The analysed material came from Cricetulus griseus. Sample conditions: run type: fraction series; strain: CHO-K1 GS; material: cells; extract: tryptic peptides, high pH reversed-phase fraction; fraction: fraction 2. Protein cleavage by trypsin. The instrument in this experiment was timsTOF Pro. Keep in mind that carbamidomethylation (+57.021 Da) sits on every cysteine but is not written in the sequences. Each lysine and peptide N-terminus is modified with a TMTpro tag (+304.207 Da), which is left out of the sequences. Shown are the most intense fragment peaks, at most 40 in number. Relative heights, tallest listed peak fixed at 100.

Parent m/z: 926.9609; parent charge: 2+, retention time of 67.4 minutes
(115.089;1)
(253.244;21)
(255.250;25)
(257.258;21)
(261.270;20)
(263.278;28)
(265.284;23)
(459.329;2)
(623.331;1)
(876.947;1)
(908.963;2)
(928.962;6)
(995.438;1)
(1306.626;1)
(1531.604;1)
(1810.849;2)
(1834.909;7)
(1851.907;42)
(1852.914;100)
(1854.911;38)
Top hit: NQCGTCTEFK
Probability: 0.60
Not ruled out: anything else (0.40)
Observed mass: 1851.907 Da
Fragment assignments: 1306.626 is y8, 1852.914 is prec